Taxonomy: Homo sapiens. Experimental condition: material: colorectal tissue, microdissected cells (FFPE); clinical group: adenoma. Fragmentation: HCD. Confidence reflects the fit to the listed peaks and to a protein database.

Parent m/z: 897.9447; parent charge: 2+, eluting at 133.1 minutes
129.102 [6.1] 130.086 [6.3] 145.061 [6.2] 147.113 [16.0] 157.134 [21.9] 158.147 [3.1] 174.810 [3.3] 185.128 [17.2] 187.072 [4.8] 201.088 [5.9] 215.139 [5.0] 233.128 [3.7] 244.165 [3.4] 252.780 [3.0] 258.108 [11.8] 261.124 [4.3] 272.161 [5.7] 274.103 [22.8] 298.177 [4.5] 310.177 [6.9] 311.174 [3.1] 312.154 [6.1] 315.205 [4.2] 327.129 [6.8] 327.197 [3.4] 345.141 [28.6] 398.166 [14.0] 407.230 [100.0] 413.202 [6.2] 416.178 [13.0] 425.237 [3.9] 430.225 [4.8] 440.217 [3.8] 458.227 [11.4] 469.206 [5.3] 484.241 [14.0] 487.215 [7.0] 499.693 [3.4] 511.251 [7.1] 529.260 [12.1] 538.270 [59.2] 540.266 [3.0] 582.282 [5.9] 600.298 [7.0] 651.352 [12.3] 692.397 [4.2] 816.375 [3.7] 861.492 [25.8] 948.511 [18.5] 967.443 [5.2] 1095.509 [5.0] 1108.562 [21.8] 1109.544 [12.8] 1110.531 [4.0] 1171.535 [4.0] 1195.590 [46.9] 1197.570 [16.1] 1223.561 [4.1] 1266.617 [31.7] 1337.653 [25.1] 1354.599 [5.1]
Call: ALSGEAASC[Carbamidomethyl]SPIIMPYK (secure)
PTMs: carbamidomethylation on C9; Formula: C78H127N19O25S2; Matched intensity: 77%; Protein's organism: Homo sapiens
Peak assignments:
407.230,y3
538.270,y4
1195.590,y10
1266.617,y11
345.141,internal-SGEA
861.492,y7
1337.653,y12
274.103,internal-SGE
157.134,a2
1108.562,y9
948.511,y8
185.128,b2
147.113,y1
651.352,y5
529.260,b6
258.108,internal-GEA
458.227,b5
511.251,b6-H2O
600.298,b7
310.177,y2
130.086,y1-NH3
145.061,internal-SG
129.102,y1-H2O
201.088,internal-EA
582.282,b7-H2O
272.161,b3
187.072,internal-GE
298.177,internal-SPI
261.124,internal-PY
440.217,b5-H2O
233.128,internal-PY-CO
244.165,a3
311.174,b4-H2O